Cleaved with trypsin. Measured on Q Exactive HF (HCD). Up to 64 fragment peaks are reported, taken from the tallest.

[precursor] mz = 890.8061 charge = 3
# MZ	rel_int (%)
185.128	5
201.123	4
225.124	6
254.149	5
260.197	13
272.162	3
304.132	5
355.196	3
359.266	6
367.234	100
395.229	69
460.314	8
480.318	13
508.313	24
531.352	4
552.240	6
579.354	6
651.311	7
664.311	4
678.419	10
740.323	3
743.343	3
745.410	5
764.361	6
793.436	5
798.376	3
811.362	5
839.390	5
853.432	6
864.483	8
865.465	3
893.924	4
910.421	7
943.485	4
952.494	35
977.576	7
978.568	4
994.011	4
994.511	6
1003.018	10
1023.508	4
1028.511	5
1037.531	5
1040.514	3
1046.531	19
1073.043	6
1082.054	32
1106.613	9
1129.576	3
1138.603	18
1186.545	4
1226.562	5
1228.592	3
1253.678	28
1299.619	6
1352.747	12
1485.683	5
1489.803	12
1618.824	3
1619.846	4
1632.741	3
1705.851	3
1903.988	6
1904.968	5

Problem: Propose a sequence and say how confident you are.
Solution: [-17.0265]-QLGIIASTPTSEHVFELADFATVLK
Match confidence: secure, 99%
Close rivals: none close

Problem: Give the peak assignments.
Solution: 185.128 int. IA, 201.123 int. TV, 225.124 b2, 254.149 a3, 260.197 y2, 272.162 int. IAS, 359.266 y3, 367.234 a4, 395.229 b4, 460.314 y4, 480.318 a5, 508.313 b5, 531.352 y5, 552.240 int. PTSEH, 579.354 b6, 651.311 int. PTSEHV, 678.419 y6, 745.410 y13++, 864.483 b9, 943.485 y17-H2O++, 952.494 y17++, 977.576 y9, 994.011 y18-H2O++, 994.511 y18-NH3++, 1003.018 y18++, 1037.531 y19-H2O++, 1046.531 y19++, 1073.043 y20-H2O++, 1082.054 y20++, 1106.613 y10, 1138.603 y21++, 1253.678 y11, 1352.747 y12, 1489.803 y13, 1903.988 y17

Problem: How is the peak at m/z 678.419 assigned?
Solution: m/z 678.419 is labelled y6, which refers to the last 6 residues (FATVLK), charge 1+.

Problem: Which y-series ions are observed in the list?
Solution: y2, y3, y4, y5, y6, y9, y10, y11, y12, y13, y17, y18, y19, y20 and y21.